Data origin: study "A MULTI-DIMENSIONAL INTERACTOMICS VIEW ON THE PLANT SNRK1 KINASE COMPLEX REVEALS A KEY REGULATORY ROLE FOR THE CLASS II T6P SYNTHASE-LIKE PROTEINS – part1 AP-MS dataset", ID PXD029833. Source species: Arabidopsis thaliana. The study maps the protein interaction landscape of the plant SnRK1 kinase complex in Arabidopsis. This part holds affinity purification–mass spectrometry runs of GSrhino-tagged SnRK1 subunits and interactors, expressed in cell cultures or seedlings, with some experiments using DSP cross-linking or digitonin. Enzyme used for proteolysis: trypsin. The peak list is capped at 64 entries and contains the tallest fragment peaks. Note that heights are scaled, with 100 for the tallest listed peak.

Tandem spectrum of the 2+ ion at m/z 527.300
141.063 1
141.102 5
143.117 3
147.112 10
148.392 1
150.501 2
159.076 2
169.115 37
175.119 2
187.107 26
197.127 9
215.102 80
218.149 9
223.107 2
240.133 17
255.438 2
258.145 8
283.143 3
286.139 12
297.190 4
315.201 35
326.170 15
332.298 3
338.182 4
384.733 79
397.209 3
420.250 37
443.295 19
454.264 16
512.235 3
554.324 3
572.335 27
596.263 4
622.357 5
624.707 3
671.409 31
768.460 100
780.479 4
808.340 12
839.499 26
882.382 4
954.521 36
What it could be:
#1 VDAPVEKPAK [0.99]
Mods: none
Chemical formula: C47H80N12O15
Intensity explained: 84%
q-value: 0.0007
Observed mass: 1052.585 Da
Order taken from the database: none
Assignments: 768.460 -> y7, 215.102 -> b2, 384.733 -> y7++, 420.250 -> y8++, 954.521 -> y9, 315.201 -> y3, 671.409 -> y6, 572.335 -> y5, 187.107 -> a2, 839.499 -> y8, 443.295 -> y4, 454.264 -> int(PVEK), 326.170 -> int(PVE), 286.139 -> b3, 147.112 -> y1, 197.127 -> int(PV), 218.149 -> y2, 258.145 -> a3, 622.357 -> int(PVEKPA), 297.190 -> y3-H2O, 554.324 -> y5-H2O, 397.209 -> int(APVE)